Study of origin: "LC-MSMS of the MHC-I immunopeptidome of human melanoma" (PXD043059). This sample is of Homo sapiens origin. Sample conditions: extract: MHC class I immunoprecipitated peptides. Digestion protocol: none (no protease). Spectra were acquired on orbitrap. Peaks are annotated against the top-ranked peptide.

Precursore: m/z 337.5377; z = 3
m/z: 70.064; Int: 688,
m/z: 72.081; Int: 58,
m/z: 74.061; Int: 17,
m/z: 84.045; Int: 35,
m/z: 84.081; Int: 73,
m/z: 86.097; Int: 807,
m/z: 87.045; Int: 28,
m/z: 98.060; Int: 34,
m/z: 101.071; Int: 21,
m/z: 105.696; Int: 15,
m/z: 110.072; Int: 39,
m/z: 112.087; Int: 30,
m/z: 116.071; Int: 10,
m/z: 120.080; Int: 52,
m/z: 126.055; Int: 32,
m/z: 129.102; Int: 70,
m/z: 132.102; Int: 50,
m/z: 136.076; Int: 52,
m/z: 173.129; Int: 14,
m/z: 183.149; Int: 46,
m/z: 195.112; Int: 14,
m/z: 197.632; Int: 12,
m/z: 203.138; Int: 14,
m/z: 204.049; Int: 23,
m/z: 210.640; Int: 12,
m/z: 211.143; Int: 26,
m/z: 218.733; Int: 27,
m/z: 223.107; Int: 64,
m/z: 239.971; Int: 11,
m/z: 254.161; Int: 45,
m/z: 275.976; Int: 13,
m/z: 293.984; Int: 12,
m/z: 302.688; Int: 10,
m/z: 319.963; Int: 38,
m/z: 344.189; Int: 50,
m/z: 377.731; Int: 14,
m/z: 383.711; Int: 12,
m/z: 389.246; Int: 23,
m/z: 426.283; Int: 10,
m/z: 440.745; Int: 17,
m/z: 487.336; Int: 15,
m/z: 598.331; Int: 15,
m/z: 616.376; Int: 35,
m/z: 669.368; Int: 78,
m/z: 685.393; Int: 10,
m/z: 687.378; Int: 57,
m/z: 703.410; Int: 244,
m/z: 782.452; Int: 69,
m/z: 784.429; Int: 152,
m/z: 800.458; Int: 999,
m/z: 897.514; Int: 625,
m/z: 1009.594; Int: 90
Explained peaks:
132.102: y1 +L
203.138: y2 +A
487.336: y4 +RK
616.376: y5 +E
703.410: y6 +S
800.458: y7 +P
897.514: y8 +P
211.143: b2 +IP
685.393: y6-H2O
782.452: y7-H2O
440.745: y8-NH3 2+
183.149: a2
195.112: int. PP
598.331: int. PSERK
669.368: int. PSERKA
70.064: imm. P
84.045: imm. E-H2O
84.081: imm. K-NH3
86.097: imm. L/I
112.087: imm. R-NH3
Call: IPPSERKAL
Posterior probability: 0.99
PTMs: none
Elemental formula: C45H79N13O13
Mass error: -0.7 ppm
Bonds covered: 7 of 8
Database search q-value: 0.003
Source protein: NEDD8 ultimate buster 1 (NUB1, Q9Y5A7)
Taxon: Homo sapiens
Measured neutral mass: 1009.591 Da